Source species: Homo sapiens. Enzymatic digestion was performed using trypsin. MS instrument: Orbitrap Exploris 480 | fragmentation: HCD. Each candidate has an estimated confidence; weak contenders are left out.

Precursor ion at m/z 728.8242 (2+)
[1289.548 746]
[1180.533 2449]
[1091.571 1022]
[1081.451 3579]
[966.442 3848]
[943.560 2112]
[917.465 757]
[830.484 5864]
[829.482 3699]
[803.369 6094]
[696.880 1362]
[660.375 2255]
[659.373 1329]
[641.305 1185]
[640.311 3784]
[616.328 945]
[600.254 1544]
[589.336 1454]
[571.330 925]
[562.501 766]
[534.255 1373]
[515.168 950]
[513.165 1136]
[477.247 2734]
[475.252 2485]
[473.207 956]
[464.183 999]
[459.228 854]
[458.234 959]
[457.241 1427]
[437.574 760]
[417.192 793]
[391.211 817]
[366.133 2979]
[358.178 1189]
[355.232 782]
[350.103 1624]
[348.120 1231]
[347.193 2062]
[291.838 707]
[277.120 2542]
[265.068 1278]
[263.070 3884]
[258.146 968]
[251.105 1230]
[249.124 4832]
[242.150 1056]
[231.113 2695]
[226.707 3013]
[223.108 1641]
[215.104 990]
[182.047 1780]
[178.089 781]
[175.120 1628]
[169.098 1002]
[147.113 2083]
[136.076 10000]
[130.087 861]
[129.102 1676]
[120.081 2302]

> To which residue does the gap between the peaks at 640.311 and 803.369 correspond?
They sit 163.058 apart, and that matches tyrosine (Y) (residue mass 163.063).

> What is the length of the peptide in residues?
Its length is 11 residues.

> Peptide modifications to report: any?
No, there is none to report.

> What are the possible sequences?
{"EFVDYYYSTNR": "99%"}

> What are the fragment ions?
120.081: imm. F, 136.076: imm. Y, 175.120: y1, 249.124: a2, 277.120: b2, 358.178: b3-H2O, 459.228: y4-H2O, 473.207: b4-H2O, 477.247: y4, 640.311: y5, 803.369: y6, 966.442: y7, 1081.451: y8, 1180.533: y9
Likely also present: YSDM[Oxidation]IVAAIQAEK/2 at m/z 727.86, with 147.113: y1, 251.105: b2, 347.193: y3, 366.133: b3, 475.252: y4, 513.165: b4, 659.373: y6, 829.482: y8